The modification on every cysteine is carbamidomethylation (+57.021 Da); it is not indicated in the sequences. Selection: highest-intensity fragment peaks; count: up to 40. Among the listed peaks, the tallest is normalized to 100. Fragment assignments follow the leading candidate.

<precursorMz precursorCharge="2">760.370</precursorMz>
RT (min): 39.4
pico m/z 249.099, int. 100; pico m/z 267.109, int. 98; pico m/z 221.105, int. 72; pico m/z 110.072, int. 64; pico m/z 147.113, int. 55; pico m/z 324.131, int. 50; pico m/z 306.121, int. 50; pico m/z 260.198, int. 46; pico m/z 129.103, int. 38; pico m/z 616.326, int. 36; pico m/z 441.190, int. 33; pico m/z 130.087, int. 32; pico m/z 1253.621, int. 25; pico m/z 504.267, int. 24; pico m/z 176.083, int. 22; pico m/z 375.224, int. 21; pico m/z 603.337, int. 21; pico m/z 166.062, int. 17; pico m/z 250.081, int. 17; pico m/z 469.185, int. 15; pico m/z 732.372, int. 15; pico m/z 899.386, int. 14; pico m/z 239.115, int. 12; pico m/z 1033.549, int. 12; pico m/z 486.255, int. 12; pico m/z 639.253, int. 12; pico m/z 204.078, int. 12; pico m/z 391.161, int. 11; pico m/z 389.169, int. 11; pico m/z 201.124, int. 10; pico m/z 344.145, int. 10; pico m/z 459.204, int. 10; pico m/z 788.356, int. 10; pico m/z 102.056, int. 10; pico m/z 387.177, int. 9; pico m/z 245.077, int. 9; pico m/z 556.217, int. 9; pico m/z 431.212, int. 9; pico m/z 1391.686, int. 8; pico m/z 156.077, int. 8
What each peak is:
249.099: b(2)-H2O+
267.109: b(2)+
110.072: Imm-H
147.113: y(1)+
324.131: b(3)+
306.121: b(3)-H2O+
260.198: y(2)+
129.103: y(1)-H2O+
130.087: y(1)-NH3+
1253.621: y(11)+
504.267: y(4)+
375.224: y(3)+
603.337: y(5)+
469.185: b(4)-H2O+
732.372: y(6)+
899.386: b(8)-H2O+
239.115: a(2)+
1033.549: y(9)+
486.255: y(4)-H2O+
344.145: internal VED
459.204: b(8)++
788.356: b(7)+
102.056: a(1)+
245.077: internal ED
556.217: b(5)-H2O+
431.212: internal STIE
First choice: EHGYSTIEVEDLK
Conf.: 0.99
Modifications: none; Calculated monoisotopic mass: 1518.7202 Da; Share of listed intensity explained: 73%; From protein: Uncharacterized protein (FUT82_06465, A0A0B7GV07); Location: 84-96; Precursor neutral mass: 1518.725 Da

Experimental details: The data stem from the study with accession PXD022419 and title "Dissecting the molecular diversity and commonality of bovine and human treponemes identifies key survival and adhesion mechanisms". Sample conditions: material: cell pellet. Digestion was done with trypsin. These spectra were measured on Q Exactive.